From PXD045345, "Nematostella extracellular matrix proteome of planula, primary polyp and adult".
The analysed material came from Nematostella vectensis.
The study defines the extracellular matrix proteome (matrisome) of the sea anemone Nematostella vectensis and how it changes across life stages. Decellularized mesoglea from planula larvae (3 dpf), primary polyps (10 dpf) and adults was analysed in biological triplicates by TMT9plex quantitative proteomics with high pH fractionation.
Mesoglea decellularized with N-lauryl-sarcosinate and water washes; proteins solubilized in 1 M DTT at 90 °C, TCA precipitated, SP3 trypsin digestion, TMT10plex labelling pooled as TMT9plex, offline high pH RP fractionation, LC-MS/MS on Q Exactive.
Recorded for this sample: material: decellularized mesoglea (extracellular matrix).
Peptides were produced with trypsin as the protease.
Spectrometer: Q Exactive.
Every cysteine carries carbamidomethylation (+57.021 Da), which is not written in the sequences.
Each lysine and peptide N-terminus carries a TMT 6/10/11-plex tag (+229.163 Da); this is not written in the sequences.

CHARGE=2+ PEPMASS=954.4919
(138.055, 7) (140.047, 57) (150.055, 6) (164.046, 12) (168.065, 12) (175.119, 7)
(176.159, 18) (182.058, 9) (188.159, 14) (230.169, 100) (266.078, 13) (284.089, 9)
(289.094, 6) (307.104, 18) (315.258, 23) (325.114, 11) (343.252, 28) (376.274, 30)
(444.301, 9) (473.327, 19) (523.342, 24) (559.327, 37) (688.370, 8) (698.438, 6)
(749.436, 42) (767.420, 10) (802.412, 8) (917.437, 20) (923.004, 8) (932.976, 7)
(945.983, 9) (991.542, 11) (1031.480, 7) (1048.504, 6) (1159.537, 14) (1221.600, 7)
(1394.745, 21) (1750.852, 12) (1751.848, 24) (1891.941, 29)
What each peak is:
- cleaved tag, 230.169
- a1, 315.258
- b1, 343.252
- y1, 376.274
- b2, 444.301
- y2, 523.342
- b3, 559.327
- b4, 688.370
- y4, 749.436
- b5, 802.412
- b6, 917.437
- precursor-NH3++, 945.983
- y6, 991.542
- b7, 1031.480
- b8, 1159.537
Plausible peptides: {"ITDENDNQPEFK": "99%"}
Formula: C77[13C]8H132N18[15N]2O29 | Precursor mass error: +0.7 ppm | Share of listed intensity explained: 51% | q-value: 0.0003 | Source protein: Uncharacterized protein (NEMVEDRAFT_v1g20161, A7S3G3) | Measured neutral mass: 1906.969 Da | Order not fixed by the main ion series: P9-E10